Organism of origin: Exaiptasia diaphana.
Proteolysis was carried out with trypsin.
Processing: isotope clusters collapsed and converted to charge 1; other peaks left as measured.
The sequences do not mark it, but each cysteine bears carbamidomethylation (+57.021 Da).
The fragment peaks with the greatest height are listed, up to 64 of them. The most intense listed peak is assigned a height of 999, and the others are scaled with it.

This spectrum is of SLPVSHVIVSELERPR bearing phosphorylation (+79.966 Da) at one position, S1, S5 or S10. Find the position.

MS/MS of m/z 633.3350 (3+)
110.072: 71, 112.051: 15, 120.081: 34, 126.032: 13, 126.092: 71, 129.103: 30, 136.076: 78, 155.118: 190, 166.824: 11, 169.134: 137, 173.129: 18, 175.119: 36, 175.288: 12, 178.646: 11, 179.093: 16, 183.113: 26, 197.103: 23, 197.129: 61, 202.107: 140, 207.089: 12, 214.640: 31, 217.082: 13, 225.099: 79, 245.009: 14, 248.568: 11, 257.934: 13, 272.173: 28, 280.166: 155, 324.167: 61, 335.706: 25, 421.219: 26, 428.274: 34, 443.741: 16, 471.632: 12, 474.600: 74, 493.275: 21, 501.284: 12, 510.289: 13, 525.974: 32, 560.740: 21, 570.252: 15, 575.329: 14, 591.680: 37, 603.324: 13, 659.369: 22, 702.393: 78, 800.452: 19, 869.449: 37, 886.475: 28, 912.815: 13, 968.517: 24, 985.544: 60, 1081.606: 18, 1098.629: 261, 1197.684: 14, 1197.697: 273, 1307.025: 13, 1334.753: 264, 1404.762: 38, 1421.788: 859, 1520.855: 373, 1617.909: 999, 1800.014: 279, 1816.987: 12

Modified at S1: S[Phospho]LPVSHVIVSELERPR. Putting the modification on S1 matches y(12) at 1421.788, y(13) at 1520.855 and y(14) at 1617.909; putting it on S5 does not. It is S1, and not S10, that fits y(12) at 1421.788, y(13) at 1520.855 and y(14) at 1617.909.

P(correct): 99%
Peak labels: 110.07 (imm(H)), 169.13 (int PV-28), 175.12 (y(1)), 183.11 (b(2)-98), 197.10 (int SH-28), 197.13 (int PV), 207.09 (int SH-18), 214.64 (y(3)(2+)), 217.08 (int SE), 225.10 (int SH), 272.17 (y(2)), 280.17 (b(3)-98), 324.17 (int VSH), 335.71 (y(5)(2+)), 421.22 (int PVSH), 428.27 (y(3)), 443.74 (y(7)(2+)), 493.28 (y(8)(2+)), 603.32 (b(6)-98), 659.37 (y(11)-17(2+)), 702.39 (b(7)-98), 800.45 (y(14)-18(2+)), 869.45 (y(7)-17), 886.48 (y(7)), 968.52 (y(8)-17), 985.54 (y(8)), 1081.61 (y(9)-17), 1098.63 (y(9)), 1197.70 (y(10)), 1334.75 (y(11)), 1404.76 (y(12)-17), 1421.79 (y(12)), 1520.86 (y(13)), 1617.91 (y(14))